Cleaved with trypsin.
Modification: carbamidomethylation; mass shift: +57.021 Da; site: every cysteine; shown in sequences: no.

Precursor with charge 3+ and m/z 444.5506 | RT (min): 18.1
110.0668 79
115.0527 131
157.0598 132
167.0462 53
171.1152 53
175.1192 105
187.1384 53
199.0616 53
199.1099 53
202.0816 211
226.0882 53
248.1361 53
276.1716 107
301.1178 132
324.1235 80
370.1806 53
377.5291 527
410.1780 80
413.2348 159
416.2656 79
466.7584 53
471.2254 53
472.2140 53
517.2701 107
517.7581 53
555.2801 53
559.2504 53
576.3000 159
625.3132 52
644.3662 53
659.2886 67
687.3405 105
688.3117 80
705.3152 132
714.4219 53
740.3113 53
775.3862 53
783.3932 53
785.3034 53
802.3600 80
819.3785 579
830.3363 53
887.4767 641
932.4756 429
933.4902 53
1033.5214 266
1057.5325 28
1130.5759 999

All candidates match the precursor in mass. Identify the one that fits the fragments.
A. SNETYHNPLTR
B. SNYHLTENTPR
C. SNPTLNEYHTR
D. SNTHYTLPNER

(C)
b and y ions with a match: 5 for A, 3 for B, 12 for C and 3 for D.

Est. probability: 99%
Assignments: 1130.5759 -> y9; 819.3785 -> y6; 377.5291 -> y9 3+; 932.4756 -> y7; 1033.5214 -> y8; 202.0816 -> b2; 576.3000 -> y4; 413.2348 -> y3; 705.3152 -> y5; 276.1716 -> y2; 517.2701 -> y8 2+; 175.1192 -> y1; 687.3405 -> y5-H2O; 410.1780 -> y6 2+; 688.3117 -> y5-NH3; 802.3600 -> y6-NH3; 171.1152 -> int. PT-CO; 199.1099 -> int. PT; 466.7584 -> y7 2+; 555.2801 -> int. PTLNE; 559.2504 -> y4-NH3; 933.4902 -> y7 13C